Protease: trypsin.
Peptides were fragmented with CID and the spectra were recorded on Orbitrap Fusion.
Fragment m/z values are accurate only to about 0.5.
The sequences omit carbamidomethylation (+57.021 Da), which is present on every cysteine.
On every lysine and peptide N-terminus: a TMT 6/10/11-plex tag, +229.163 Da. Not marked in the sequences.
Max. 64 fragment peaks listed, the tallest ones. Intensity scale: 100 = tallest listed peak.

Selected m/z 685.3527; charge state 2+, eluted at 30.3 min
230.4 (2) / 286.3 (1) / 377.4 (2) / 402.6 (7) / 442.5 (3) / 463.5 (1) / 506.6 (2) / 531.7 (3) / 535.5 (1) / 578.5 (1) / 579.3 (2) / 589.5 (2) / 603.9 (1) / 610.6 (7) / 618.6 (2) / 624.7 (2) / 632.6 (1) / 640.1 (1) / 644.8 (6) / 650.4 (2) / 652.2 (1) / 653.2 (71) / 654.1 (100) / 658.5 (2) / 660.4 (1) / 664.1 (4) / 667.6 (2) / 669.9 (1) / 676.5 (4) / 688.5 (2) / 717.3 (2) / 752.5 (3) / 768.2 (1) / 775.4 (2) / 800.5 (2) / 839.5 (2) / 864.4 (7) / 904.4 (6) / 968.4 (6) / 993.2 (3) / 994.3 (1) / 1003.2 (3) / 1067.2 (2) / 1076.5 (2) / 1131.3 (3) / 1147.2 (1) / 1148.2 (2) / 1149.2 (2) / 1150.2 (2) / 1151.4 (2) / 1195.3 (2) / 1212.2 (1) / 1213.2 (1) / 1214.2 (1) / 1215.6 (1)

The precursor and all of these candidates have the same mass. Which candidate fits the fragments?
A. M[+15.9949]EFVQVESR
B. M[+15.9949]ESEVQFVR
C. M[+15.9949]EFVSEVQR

M[+15.9949]EFVSEVQR, candidate C. Matched b and y ions stand at 9 for A, 5 for B and 14 for C.

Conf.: high, 99%
Identified fragments:
* 653.2 = b(3)
* 676.5 = prec-H2O++
* 752.5 = b(4)
* 839.5 = b(5)
* 864.4 = y(7)
* 968.4 = b(6)